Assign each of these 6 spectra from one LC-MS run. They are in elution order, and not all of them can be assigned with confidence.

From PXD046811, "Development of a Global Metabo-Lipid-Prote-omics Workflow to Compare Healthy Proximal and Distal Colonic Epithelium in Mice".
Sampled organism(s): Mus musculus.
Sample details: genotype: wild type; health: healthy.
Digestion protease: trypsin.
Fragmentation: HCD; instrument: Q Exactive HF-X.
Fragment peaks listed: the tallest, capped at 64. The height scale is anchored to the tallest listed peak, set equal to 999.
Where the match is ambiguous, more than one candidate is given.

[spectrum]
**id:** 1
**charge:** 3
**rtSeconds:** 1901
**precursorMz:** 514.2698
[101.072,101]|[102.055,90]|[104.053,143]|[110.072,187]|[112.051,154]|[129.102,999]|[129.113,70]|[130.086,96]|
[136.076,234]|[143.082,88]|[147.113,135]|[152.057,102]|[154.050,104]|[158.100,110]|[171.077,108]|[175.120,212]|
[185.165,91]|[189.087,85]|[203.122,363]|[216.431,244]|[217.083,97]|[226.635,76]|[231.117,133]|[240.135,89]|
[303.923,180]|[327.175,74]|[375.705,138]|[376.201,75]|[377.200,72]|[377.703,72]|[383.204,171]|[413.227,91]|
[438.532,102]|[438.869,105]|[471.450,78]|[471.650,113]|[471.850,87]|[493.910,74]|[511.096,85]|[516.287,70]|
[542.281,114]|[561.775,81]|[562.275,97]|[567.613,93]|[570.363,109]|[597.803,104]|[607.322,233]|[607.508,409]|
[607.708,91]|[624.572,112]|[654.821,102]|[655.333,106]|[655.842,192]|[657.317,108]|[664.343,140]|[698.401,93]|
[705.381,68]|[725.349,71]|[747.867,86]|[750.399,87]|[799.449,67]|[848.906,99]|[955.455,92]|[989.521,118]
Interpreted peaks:
mz,ion
175.120,y1 +R
413.227,y3 +HT
955.455,y8
542.281,y9++ +K
655.842,y11++ +VQ
705.381,y12++ +V
231.117,b2 +MV
597.803,y10-NH3++
203.122,a2
101.072,Imm-Q
102.055,Imm-E
104.053,Imm-M
110.072,Imm-H
129.113,Imm-R
Best match: MVVQKEN(deam)GLQHTR
Match confidence: 0.60
Also possible: another sequence or form (0.40)

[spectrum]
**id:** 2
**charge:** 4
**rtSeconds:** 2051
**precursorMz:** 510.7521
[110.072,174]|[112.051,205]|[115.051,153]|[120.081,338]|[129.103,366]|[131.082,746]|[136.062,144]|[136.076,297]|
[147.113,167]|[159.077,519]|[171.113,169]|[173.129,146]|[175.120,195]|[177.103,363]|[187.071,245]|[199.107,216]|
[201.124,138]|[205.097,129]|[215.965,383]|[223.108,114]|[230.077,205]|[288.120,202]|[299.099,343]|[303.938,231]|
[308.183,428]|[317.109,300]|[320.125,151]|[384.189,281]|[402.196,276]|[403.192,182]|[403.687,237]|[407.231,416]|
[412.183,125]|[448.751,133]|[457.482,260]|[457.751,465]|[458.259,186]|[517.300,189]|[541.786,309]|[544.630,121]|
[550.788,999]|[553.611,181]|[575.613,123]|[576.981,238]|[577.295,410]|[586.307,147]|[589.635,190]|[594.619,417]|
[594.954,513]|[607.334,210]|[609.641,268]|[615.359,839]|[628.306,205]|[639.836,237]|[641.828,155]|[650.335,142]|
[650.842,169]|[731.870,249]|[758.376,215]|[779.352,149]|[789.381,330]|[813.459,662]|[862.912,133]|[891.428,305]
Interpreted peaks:
mz,ion
147.113,y1 +K
628.306,y5
586.307,y10++
650.335,y11++ +Q
731.870,y12++ +Y
789.381,y13++ +D
862.912,y14++ +F
575.613,y14+++
891.428,y15++ +G
594.619,y15+++
159.077,b2 +SA
129.103,y1-H2O
641.828,y11-NH3++
131.082,a2
320.125,int GFD
110.072,Imm-H
120.081,Imm-F
136.076,Imm-Y
594.954,y15+++ M+1
650.842,y11++ M+1
Best match: SAVGFDYQGKTEKHESQK at M+1
Match confidence: 0.99
Also possible: nothing close
Elemental formula: C88H135N25O31
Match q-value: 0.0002

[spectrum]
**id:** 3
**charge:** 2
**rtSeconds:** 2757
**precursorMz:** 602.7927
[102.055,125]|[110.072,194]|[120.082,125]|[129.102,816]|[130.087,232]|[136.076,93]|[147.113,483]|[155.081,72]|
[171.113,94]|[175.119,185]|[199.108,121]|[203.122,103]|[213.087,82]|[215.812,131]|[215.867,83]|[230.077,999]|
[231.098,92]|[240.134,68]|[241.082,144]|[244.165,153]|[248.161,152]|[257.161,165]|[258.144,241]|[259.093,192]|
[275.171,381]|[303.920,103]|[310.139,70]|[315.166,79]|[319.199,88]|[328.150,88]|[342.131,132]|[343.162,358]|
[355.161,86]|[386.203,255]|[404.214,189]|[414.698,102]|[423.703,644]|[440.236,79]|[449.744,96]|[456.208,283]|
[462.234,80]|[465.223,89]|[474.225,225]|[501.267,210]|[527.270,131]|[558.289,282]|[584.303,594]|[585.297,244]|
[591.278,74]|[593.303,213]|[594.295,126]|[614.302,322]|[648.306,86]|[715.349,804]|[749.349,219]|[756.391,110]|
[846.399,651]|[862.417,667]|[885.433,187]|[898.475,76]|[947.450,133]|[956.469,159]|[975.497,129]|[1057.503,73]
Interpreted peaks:
mz,ion
175.119,y1 +R
440.236,y4 +AGH
527.270,y5 +S
614.302,y6 +S
715.349,y7 +T
862.417,y8 +F
975.497,y9 +L
230.077,b2 +NN(deam)
343.162,b3 +L
591.278,b5 +FT
315.166,a3
110.072,Imm-H
120.082,Imm-F
Best match: NN(deam)LFTSSAGHR
Match confidence: 0.60
Also possible: N(deam)NLFTSSAGHR (0.40)
The peaks do not settle the modification site.

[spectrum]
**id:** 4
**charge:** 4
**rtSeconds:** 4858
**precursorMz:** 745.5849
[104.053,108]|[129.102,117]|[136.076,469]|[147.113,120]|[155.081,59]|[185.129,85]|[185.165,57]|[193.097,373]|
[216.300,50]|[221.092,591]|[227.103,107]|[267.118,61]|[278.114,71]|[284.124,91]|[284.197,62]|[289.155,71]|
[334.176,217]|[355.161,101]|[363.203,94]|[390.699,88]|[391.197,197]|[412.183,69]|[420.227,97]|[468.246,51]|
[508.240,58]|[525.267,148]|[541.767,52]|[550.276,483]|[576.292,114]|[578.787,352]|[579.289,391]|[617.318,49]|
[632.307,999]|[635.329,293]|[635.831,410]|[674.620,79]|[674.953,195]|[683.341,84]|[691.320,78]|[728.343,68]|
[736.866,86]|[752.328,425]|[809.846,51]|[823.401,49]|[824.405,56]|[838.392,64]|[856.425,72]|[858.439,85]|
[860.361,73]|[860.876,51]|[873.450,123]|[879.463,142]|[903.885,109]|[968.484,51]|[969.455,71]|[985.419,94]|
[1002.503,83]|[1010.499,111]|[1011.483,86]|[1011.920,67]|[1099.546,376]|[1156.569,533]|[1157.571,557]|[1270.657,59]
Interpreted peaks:
mz,ion
576.292,y4
691.320,y5 +N(deam)
838.392,y6 +F
752.328,y12++
809.846,y13++ +D
860.361,y14++ +T
903.885,y15++ +S
985.419,y16++ +Y
683.341,b5
390.699,b6++ +P
879.463,b7 +V
1010.499,b8 +M
104.053,Imm-M
136.076,Imm-Y
Best match: YKVEYPVMYSTDPENGHMFN(deam)C(cam)IQR
Match confidence: 0.85
Also possible: another sequence or form (0.15)
Elemental formula: C131H191N33O41S3
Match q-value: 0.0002

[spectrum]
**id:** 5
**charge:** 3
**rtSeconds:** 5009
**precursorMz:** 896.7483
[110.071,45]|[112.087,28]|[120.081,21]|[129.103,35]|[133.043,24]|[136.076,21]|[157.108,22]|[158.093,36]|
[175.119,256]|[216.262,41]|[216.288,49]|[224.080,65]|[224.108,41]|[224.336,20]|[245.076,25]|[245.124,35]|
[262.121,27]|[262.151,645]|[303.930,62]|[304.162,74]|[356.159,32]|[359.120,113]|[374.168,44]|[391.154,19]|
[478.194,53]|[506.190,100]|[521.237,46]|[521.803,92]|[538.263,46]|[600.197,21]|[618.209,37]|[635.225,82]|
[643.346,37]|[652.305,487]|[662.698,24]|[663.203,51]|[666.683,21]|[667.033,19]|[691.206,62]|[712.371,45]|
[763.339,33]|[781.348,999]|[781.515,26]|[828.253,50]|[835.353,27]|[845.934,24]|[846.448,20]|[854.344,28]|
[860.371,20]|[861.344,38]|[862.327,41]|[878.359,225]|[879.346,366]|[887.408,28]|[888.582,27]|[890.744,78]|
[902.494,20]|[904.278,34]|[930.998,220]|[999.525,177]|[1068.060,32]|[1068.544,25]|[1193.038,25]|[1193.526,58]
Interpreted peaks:
mz,ion
175.119,y1 +R
304.162,y2 +E
521.803,y8++
643.346,y11++ +AGD
845.934,y14++ +YLE
902.494,y15++ +L
930.998,y16++ +G
999.525,y17++ +H
1068.060,y18++ +H
691.206,b5
828.253,b6 +H
1193.038,b20++
157.108,y1-H2O
158.093,y1-NH3
663.203,a5
890.744,parent-H2O+++
110.071,Imm-H
112.087,Imm-R-NH3
133.043,Imm-C(cam)
136.076,Imm-Y
Best match: C(pyrocam)SC(cam)YHHGLYLEAGDVILRQEER
Match confidence: 0.40
Also possible: another sequence or form (0.60)

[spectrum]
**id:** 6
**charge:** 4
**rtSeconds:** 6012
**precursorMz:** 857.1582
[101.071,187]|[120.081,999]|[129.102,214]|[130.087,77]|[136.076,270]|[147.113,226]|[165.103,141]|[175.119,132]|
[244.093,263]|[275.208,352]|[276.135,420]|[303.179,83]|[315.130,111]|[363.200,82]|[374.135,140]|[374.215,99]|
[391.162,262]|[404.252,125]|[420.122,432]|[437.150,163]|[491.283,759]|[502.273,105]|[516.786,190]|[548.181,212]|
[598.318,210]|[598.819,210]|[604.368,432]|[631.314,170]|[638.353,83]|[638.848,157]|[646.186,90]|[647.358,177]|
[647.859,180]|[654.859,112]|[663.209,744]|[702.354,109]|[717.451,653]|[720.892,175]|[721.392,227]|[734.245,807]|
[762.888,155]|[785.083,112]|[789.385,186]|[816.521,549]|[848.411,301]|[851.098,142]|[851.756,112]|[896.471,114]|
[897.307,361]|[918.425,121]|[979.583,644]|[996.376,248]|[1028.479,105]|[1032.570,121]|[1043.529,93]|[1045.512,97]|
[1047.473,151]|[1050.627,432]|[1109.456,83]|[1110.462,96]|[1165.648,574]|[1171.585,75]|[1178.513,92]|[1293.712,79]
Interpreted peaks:
mz,ion
175.119,y1 +R
303.179,y2 +Q
374.215,y3 +A
502.273,y4 +Q
631.314,y5 +E
702.354,y6 +A
789.385,y7 +S
918.425,y8 +E
1047.473,y9 +E
1178.513,y10 +M
1032.570,b9
516.786,b9++
598.318,b10++ +Y
654.859,b11++ +L
315.130,int ADQ
101.071,Imm-Q
120.081,Imm-F
136.076,Imm-Y
598.819,b10++ M+1
Best match: AFIHHELLAYLYSSADQSSLMEESAEQAQR at M+1
Match confidence: 0.85
Also possible: another sequence or form (0.15)
Elemental formula: C149H226N40O51S